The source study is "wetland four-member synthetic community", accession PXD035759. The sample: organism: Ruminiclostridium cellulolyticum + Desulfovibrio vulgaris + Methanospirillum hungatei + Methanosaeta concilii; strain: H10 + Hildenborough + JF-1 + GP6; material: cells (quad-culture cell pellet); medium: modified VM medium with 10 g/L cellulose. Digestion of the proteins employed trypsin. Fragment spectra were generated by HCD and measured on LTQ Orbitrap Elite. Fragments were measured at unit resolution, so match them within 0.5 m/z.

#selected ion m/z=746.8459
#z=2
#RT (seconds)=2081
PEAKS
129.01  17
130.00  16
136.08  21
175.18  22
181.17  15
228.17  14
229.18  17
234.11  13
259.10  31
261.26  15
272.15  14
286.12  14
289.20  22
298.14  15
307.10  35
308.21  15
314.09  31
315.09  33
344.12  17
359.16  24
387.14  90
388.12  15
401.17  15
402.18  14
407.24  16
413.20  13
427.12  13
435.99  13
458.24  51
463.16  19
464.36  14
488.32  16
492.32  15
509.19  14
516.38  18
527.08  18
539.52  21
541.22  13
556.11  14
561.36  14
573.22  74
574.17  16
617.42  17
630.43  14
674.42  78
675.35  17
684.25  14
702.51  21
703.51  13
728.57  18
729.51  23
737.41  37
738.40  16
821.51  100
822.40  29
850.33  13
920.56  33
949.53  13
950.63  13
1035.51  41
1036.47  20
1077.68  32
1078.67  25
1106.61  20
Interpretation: [-17.0265]-QM[+15.9949]QADVFGTNINR
Certainty: confident
Modified residues: cyclisation to pyroglutamate on the N-terminus and oxidation on M2 | Monoisotopic mass: 1491.6776 Da | Intensity explained: 51% | Bonds covered: 10 of 12 | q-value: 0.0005 | Observed mass: 1491.677 Da | Order not fixed by the main ion series: Q1-M2, N10-I11
Interpreted peaks: 175.18 (y1); 259.10 (b2); 272.15 (y2-NH3); 289.20 (y2); 359.16 (a3); 387.14 (b3); 388.12 (b3 isotope); 458.24 (b4); 516.38 (y4); 573.22 (b5); 574.17 (b5 isotope); 617.42 (y5); 674.42 (y6); 675.35 (y6 isotope); 737.41 (precursor-H2O++); 821.51 (y7); 822.40 (y7 isotope); 920.56 (y8); 1035.51 (y9); 1036.47 (y9 isotope); 1106.61 (y10)